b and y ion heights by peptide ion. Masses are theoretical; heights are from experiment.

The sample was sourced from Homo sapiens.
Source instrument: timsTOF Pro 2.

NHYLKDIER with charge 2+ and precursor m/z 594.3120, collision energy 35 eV
  m=252.1091;h=5307 (b2)
  m=415.1725;h=6537 (b3)
  m=417.2456;h=9999 (y3)
  m=528.2565;h=3076 (b4)
  m=532.2725;h=8383 (y4)
  m=660.3675;h=5693 (y5)
  m=771.3784;h=5615 (b6)
  m=773.4516;h=7382 (y6)
  m=936.5149;h=5156 (y7)

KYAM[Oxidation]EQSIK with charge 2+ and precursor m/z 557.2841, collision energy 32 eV
  m=347.2289;h=9999 (y3)
  m=475.2875;h=7587 (y4)
  m=604.3301;h=6664 (y5)
  m=639.2807;h=5170 (b5)
  m=767.3392;h=1034 (b6)
  m=822.4026;h=4023 (y7)
  m=985.4659;h=5629 (y8)

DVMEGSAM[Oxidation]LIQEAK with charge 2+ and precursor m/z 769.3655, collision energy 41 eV
  m=475.2511;h=5327 (y4)
  m=532.2072;h=7104 (b5)
  m=588.3351;h=7197 (y5)
  m=701.4192;h=9999 (y6)
  m=837.3117;h=3364 (b8)
  m=848.4546;h=4392 (y7)
  m=919.4918;h=2710 (y8)
  m=1006.5237;h=2617 (y9)
  m=1063.5452;h=5419 (y10)
  m=1192.5878;h=7104 (y11)
  m=1323.6283;h=841 (y12)

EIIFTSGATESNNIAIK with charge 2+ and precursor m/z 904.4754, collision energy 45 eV
  m=243.1339;h=9999 (b2)
  m=356.2180;h=7670 (b3)
  m=503.2864;h=4951 (b4)
  m=604.3341;h=5244 (b5)
  m=672.4039;h=7084 (y6)
  m=691.3661;h=6118 (b6)
  m=748.3876;h=5825 (b7)
  m=759.4359;h=6894 (y7)
  m=819.4247;h=7475 (b8)
  m=888.4785;h=7572 (y8)
  m=920.4724;h=2427 (b9)
  m=989.5262;h=4660 (y9)
  m=1049.5150;h=9027 (b10)
  m=1060.5634;h=6991 (y10)
  m=1117.5848;h=6118 (y11)
  m=1204.6168;h=3979 (y12)
  m=1305.6644;h=7280 (y13)
  m=1364.6328;h=1165 (b13)
  m=1452.7329;h=6308 (y14)

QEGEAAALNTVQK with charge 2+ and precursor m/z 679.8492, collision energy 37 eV
  m=258.1085;h=7416 (b2)
  m=374.2398;h=6181 (y3)
  m=444.1725;h=7304 (b4)
  m=475.2875;h=7529 (y4)
  m=586.2467;h=6518 (b6)
  m=589.3304;h=8988 (y5)
  m=702.4145;h=6967 (y6)
  m=770.3679;h=4494 (b8)
  m=773.4516;h=9999 (y7)
  m=844.4887;h=3596 (y8)
  m=915.5258;h=7529 (y9)
  m=985.4585;h=4719 (b10)
  m=1101.5898;h=6630 (y11)
  m=1212.5854;h=3371 (b12)
  m=1230.6324;h=9101 (y12)